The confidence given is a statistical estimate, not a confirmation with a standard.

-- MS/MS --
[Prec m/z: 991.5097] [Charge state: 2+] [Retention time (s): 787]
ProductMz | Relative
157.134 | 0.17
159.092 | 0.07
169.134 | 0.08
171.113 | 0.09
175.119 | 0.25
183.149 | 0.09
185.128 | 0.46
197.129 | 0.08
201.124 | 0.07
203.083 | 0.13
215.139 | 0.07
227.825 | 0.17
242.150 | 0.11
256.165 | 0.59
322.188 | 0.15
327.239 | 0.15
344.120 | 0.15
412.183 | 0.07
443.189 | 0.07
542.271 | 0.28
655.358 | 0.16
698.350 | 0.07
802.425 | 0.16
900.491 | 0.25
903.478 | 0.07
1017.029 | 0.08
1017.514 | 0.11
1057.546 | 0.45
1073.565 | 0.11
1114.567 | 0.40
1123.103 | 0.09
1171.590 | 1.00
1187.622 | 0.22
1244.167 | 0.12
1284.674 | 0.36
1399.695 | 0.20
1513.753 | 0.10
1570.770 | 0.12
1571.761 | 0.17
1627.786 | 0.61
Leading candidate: LAAVGGNDLGGPGTFLGYFR
Reliability: 0.99
Molecular formula: C91H136N24O26
Calculated mass: 1981.0058 Da
Precursor error: -0.5 ppm
Matched intensity: 75%
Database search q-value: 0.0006
Residues whose order the peaks leave open: L1-A2, P12-G13, G17-Y18
Annotation: y_1 175.119, y_2 322.188, y_4 542.271, y_5 655.358, y_6 802.425, y_7 903.478, y_9 1057.546, y_10 1114.567, y_11 1171.590, y_12 1284.674, y_13 1399.695, y_14 1513.753, y_15 1570.770, y_16 1627.786, b_2 185.128, b_3 256.165, b_8 698.350, a_2 157.134, int(AV) 171.113, int(AAV) 242.150, int(GGND) 344.120, y_15 M+1 1571.761

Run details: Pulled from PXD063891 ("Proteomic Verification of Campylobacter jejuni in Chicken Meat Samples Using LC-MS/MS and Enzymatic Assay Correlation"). Experimental condition: material: bacterial colonies isolated from retail chicken meat; medium: selective agar, microaerobic, 37 °C; extract: whole-cell lysate, in-gel trypsin digest. Proteins were subjected to digestion with trypsin. Spectrometer: Orbitrap Exploris 240.